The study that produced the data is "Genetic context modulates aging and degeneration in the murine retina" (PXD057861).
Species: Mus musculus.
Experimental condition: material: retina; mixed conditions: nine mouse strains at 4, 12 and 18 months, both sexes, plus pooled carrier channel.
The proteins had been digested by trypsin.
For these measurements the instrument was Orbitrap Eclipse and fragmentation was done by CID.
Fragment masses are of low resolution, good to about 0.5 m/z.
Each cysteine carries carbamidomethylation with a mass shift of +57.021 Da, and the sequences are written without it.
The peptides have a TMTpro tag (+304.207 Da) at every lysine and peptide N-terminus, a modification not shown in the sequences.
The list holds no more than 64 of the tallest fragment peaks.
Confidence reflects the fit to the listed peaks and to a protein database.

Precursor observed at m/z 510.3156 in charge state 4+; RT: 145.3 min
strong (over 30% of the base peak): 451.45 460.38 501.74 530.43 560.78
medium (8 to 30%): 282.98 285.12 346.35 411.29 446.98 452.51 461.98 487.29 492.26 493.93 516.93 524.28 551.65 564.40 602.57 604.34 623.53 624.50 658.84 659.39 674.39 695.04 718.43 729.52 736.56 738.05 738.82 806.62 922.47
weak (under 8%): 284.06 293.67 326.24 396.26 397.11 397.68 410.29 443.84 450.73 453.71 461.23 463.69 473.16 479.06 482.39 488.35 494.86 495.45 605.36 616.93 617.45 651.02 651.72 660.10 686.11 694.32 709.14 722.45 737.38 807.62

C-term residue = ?
Lysine, i.e. K.

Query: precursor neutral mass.
Mass (neutral) 2037.233 Da, computed as (m/z − 1.00728) × 4.

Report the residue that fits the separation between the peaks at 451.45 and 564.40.
Between the peaks lies a gap of 112.95, matching leucine or isoleucine (L/I), for which the residue mass is 113.08.

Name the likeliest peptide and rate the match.
1. ISVSDLINGIASLK (0.99)

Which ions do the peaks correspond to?
ion	m/z
y2++	282.98
y6++	446.98
y1	451.45
y1 13C	452.51
b6++	460.38
b7++	516.93
y8++	560.78
y2	564.40
b9++	602.57
b3	604.34
y9++	616.93
y3	651.72
b10++	659.39
y4	722.45
b12++	738.05
b5	806.62
b5 13C	807.62

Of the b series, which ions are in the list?
b3, b5, b6, b7, b9, b10 and b12.

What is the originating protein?
Leukocyte surface antigen CD47 (Cd47, Q61735), residues 86 to 99.